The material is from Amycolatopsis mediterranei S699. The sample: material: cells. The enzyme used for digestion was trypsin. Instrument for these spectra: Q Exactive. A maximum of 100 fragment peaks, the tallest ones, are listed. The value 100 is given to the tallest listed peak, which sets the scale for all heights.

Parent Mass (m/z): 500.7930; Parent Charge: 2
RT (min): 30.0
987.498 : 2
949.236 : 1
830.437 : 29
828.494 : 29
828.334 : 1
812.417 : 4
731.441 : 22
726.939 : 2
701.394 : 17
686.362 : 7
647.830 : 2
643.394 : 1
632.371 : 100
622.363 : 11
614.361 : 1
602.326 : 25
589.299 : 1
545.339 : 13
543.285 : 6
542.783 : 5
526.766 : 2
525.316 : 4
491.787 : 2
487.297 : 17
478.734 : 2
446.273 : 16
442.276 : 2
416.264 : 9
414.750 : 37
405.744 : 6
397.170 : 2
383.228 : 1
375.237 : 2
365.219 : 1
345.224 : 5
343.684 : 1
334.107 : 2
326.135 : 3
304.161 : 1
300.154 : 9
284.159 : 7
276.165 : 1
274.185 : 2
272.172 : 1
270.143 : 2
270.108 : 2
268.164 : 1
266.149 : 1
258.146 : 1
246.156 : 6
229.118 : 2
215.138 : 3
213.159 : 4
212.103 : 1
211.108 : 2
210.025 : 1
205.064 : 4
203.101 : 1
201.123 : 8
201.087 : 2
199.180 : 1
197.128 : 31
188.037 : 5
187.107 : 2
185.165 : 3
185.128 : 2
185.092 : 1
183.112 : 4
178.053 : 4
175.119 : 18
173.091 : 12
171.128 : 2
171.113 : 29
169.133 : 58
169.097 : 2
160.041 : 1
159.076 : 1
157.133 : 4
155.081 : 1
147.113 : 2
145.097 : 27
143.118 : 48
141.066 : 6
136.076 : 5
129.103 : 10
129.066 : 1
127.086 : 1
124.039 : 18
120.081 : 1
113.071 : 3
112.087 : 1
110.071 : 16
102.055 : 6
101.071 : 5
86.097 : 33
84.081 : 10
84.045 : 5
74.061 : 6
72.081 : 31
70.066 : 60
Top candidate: TAPVSVAVTR
Est. probability: 99%
Modifications: none
Bond coverage: 8 of 9
Peak identities:
* 70.066 = imm(P)
* 72.081 = imm(V)
* 74.061 = a_1
* 112.087 = imm(R-NH3)
* 145.097 = a_2
* 155.081 = b_2-H2O
* 169.097 = internal AP
* 169.133 = internal PV-CO
* 173.091 = b_2
* 175.119 = y_1
* 183.112 = internal VT-H2O
* 187.107 = internal VS
* 197.128 = internal PV
* 201.123 = internal VT
* 258.146 = internal SVA
* 266.149 = internal PVS-H2O
* 268.164 = internal APV
* 270.143 = b_3
* 276.165 = y_2
* 284.159 = internal PVS
* 375.237 = y_3
* 383.228 = internal PVSV
* 405.744 = y_8-H2O++
* 414.750 = y_8++
* 446.273 = y_4
* 491.787 = parent-H2O++
* 545.339 = y_5
* 614.361 = y_6-H2O
* 632.371 = y_6
* 731.441 = y_7
* 828.494 = y_8
Looks chimeric with: AVEVDAAVAR (2+), giving b_2 171.113, y_2 246.156, b_3 300.154, y_3 345.224, y_4 416.264, y_5 487.297, y_6 602.326, y_7 701.394, y_8 830.437